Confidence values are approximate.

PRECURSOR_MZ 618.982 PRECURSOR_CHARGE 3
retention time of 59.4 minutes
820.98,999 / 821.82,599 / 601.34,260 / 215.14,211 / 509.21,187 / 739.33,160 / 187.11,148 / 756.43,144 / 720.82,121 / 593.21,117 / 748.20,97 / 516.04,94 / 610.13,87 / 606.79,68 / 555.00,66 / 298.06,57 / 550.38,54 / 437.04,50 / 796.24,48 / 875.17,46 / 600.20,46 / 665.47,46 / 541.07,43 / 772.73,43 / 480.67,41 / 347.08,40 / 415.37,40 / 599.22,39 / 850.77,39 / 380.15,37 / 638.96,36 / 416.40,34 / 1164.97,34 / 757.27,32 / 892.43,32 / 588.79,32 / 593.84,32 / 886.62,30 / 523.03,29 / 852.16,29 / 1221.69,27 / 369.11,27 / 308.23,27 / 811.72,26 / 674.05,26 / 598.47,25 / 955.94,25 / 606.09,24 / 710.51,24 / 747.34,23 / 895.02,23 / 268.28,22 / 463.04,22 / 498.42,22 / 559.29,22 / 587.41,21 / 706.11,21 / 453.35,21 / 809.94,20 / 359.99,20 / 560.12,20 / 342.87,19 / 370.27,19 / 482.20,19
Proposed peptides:
#1 DVEAWFFSK[Label:13C(6)]TEELNK[Label:13C(6)] | 99%
Modifications: a heavy SILAC label on K9 and a heavy SILAC label on K15 | Chemical formula: C73[13C]12H123N19O27 | Monoisotopic mass: 1853.9238 Da | Intensity explained: 49% | Bond coverage: 9 of 14 | Protein match: Keratin, type I cytoskeletal 15 (Krt15, Q61414) | Order not fixed by the main ion series: D1-V2, S8-K9, T10-E11, L13-K15
Peaks accounted for: y_3 380.15, y_4 509.21, y_6 739.33, y_8^2+ 480.67, y_11^2+ 720.82, y_12^2+ 756.43, y_13^2+ 820.98, b_2 215.14, b_5 601.34, b_6 748.20, a_2 187.11

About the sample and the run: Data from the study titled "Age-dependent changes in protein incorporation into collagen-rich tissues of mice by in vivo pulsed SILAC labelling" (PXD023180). The biological source of the sample is Mus musculus. Cleavage enzyme: trypsin. Fragmented using CID. Fragment tolerance: 0.5 m/z.